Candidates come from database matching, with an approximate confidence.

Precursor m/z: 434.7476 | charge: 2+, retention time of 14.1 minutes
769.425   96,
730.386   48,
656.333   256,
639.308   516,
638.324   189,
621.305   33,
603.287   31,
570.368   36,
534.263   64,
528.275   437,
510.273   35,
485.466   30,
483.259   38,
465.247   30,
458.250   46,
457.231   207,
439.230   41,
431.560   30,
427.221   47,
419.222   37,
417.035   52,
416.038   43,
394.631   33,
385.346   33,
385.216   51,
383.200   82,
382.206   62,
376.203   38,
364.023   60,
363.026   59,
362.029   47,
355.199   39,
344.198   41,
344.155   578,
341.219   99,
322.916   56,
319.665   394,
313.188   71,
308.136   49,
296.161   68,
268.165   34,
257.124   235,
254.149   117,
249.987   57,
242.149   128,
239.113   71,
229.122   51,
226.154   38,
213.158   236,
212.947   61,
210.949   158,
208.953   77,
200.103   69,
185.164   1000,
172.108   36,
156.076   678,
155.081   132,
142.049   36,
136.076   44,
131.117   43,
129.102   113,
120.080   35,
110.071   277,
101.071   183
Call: VLQAISTH
Match probability: 0.99
PTMs: none
Precursor error: -0.9 ppm
Source protein: Testis-specific H1 histone (H1-7, Q75WM6)
Protein positions: 64-71
Precursor neutral mass: 867.481 Da
Termini: one end was not made by the enzyme
Residues whose order the peaks leave open: none
Assignments:
156.076 → y1
257.124 → y2
344.155 → y3
229.122 → y4(2+)
528.275 → y5
656.333 → y6
769.425 → y7
385.216 → y7(2+)
213.158 → b2
341.219 → b3
239.113 → y2-H2O
439.230 → y4-H2O
638.324 → y6-H2O
639.308 → y6-NH3
319.665 → y6-H2O(2+)
376.203 → y7-H2O(2+)
185.164 → a2
172.108 → int(QA-CO)
200.103 → int(QA)
242.149 → int(LQ)
313.188 → int(LQA)
101.071 → Imm-Q
110.071 → Imm-H

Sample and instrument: Sample origin: Homo sapiens. The sample: material: sperm; extract: acid-extracted protamines, gel bands of protamine 1 and 2. Digestion protease: chymotrypsin. Measurements were performed with Orbitrap Fusion Lumos as the instrument.